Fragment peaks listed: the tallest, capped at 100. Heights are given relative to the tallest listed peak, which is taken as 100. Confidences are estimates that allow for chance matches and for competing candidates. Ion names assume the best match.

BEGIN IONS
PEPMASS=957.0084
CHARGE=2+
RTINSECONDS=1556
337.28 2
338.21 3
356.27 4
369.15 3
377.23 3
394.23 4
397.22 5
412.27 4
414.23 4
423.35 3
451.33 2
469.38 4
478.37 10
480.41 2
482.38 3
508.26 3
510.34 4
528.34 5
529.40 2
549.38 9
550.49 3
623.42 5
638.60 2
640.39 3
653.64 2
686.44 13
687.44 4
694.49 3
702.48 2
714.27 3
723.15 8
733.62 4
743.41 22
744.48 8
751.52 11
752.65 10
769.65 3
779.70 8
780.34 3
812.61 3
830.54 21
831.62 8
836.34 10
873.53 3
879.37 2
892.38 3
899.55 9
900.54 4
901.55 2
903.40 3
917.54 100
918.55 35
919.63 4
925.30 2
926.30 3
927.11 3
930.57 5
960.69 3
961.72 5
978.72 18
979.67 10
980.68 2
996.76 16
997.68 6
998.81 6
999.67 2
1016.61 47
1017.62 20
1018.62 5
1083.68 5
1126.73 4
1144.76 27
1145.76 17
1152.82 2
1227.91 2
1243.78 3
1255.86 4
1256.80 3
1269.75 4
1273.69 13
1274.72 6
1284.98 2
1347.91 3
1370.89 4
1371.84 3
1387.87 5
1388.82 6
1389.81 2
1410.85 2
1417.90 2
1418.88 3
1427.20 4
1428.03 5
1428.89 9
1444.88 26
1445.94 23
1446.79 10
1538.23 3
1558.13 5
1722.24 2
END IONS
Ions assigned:
| m/z | ion |
|---|---|
| 377.23 | y3 +TTR |
| 478.37 | y4 +T |
| 549.38 | y5 +A |
| 686.44 | y6 +H |
| 743.41 | y7 +G |
| 830.54 | y8 +S |
| 917.54 | y9 +S |
| 1016.61 | y10 +V |
| 1144.76 | y11 +K |
| 1273.69 | y12 +E |
| 1387.87 | y13 +N |
| 694.49 | y13^2+ |
| 1444.88 | y14 +G |
| 723.15 | y14^2+ |
| 836.34 | y16^2+ +LI |
| 356.27 | b3 +ELL |
| 469.38 | b4 +I |
| 640.39 | b6 +GN |
| 769.65 | b7 +E |
| 996.76 | b9 +KV |
| 1083.68 | b10 +S |
| 899.55 | y9-18 |
| 1126.73 | y11-18 |
| 338.21 | b3-18 |
| 451.33 | b4-18 |
| 623.42 | b6-17 |
| 751.52 | b7-18 |
| 978.72 | b9-18 |
| 1417.90 | b14-18 |
| 1418.88 | b14-17 |
| 550.49 | y5 M+1 |
| 687.44 | y6 M+1 |
| 744.48 | y7 M+1 |
| 831.62 | y8 M+1 |
| 918.55 | y9 M+1 |
| 997.68 | b9 M+1 |
| 1017.62 | y10 M+1 |
| 1145.76 | y11 M+1 |
| 1274.72 | y12 M+1 |
| 1445.94 | y14 M+1 |
Candidate: ELLIGNEKVSSGHATTTR
Estimated probability: 99%
Elemental formula: C80H137N25O29
Intensity explained: 70%
Bond coverage: 14 of 17
Precursor neutral mass: 1912.002 Da
Order not shown by the fragments: E1-L2, T16-R18

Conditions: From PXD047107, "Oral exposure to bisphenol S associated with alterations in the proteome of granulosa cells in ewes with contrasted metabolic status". The material is from Ovis aries. Sample details: strain: Ile-de-France; material: granulosa cells from preovulatory follicles; fraction: gel band 1. The digest was prepared with trypsin. The data come from LTQ Orbitrap Velos. Fragments were measured at unit resolution, so match them within 0.5 m/z.